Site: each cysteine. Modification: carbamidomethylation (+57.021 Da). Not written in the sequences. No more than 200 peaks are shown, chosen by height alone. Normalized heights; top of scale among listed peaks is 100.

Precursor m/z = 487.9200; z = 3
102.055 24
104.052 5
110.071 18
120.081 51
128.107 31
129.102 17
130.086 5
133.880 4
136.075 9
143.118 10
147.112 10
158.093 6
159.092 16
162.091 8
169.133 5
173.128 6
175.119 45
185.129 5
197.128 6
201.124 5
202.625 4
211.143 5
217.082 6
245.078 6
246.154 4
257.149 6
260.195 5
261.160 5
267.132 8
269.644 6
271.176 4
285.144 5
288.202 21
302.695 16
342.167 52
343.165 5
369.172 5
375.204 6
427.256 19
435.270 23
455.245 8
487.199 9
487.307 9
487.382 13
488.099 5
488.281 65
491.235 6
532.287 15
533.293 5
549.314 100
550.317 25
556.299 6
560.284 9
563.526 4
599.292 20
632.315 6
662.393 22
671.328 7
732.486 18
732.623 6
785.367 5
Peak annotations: y(4) 549.314, b(3) 342.167, F immonium 120.081, y(1) 175.119, a(1) 128.107, y(4) iso1 550.317, E immonium 102.055, y(3) 435.270, y(5) 662.393, y(2) 288.202, a(4) 427.256, y(4)-17 532.287, b(4) 455.245, b(2)-18 267.132, b(6) 671.328, int TD 217.082, a(2) 257.149, b(5) 556.299, int INF 375.204, int DE 245.078, y(1)-17 158.093, b(2) 285.144, y(4)-17 iso1 533.293, int FL 261.160, y(2)-17 271.176
Sequence: [+42.0106]-LEGLTDEINFLR (0.90)
Modifications: acetylation on the N-terminus | Theoretical neutral mass: 1460.7511 Da | Error: -8.8 ppm | Neutral mass: 1460.738 Da | Order taken from the database: L1-E2

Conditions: The biological source of the sample is Homo sapiens. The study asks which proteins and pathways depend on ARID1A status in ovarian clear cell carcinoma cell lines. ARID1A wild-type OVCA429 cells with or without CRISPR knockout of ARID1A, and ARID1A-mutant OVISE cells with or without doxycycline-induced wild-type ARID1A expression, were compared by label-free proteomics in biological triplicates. Recorded for this sample: strain: OVISE; material: cultured cells; genotype: ARID1A mutant with tet-inducible wild-type ARID1A; treatment: vehicle (DMSO); time: 96 h; medium: RPMI 1640 with 10% fetal calf serum. Digested with trypsin. The peptide ions were fragmented by HCD.